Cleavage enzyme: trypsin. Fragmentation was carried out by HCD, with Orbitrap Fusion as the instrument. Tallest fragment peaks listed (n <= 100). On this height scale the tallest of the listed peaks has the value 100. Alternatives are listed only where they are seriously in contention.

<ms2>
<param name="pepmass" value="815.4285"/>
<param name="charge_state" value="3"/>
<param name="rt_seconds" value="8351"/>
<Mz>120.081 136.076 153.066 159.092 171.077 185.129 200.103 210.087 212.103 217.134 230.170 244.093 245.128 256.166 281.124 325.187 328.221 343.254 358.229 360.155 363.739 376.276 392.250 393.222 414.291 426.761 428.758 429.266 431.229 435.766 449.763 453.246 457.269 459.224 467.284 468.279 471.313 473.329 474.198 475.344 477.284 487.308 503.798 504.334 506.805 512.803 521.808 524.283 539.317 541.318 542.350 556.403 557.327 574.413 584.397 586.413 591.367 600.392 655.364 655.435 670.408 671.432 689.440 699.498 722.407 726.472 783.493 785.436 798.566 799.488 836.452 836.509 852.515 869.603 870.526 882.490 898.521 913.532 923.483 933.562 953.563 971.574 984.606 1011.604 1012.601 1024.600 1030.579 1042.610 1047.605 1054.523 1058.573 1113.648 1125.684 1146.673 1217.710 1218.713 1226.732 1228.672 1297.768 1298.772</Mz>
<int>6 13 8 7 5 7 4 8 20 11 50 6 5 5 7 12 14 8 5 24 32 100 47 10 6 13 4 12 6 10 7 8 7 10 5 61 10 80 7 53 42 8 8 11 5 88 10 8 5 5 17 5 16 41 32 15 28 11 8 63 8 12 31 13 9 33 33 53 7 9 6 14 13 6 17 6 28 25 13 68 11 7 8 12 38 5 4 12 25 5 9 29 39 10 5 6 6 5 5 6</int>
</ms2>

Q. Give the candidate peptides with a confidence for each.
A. [TMT6plex]-QALQDLLSEYMSNMSQK[TMT6plex]
Certainty: 99%

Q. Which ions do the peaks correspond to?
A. 136.076 Imm-Y, 230.170 tag ion, 358.229 b1, 376.276 y1, 429.266 b2, 487.308 y2-NH3, 504.334 y2, 542.350 b3, 591.367 y3, 670.408 b4, 722.407 y4, 785.436 b5, 836.452 y5, 870.526 a6, 898.521 b6, 923.483 y6, 1011.604 b7, 1054.523 y7

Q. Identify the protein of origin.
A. Catenin alpha (alpha-Cat, P35220), residues 345 to 361 (other genes whose proteins hold it: 1).

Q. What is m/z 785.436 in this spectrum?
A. mz=785.436; ion=b5; description=the first 5 residues (QALQD), charge 1+

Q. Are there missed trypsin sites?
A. No missed cleavages.